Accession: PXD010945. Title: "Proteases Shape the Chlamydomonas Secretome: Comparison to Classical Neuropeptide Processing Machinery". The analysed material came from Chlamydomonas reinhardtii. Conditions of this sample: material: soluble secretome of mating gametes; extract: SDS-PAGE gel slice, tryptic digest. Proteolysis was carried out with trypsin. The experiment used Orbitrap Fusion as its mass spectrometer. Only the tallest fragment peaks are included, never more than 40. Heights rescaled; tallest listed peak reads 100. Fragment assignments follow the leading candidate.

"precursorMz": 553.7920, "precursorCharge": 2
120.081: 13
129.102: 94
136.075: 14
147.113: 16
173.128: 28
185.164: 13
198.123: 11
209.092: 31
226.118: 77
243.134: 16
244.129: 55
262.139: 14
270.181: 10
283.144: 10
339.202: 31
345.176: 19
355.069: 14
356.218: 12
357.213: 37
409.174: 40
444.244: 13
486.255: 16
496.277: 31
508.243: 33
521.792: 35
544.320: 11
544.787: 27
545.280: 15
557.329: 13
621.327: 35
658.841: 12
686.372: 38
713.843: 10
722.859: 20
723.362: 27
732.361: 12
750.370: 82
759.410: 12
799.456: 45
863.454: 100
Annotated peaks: y7 at 863.45, y1-H2O at 129.10, y6 at 750.37, b2-H2O at 226.12, b2 at 244.13, y7-CH4SO at 799.46, y3 at 409.17, y6-CH4SO at 686.37, b3 at 357.21, parent-CH4SO(2+) at 521.79, y5 at 621.33, y4 at 508.24, b3-H2O at 339.20, y8(2+) at 496.28, parent-H2O(2+) at 544.79, y3-CH4SO at 345.18, int LE at 243.13, b4 at 486.26, y1 at 147.11, parent-NH3(2+) at 545.28, y2 at 262.14, y5-CH4SO at 557.33, y4-CH4SO at 444.24, y6-H2O at 732.36, int LEL at 356.22
Possible peptides:
1) DKLELVM(ox)DK - firm, 99%
PTMs: oxidation on M7; Calculated monoisotopic mass: 1105.5689 Da; Share of listed intensity explained: 79%; Bonds covered: 8 of 8; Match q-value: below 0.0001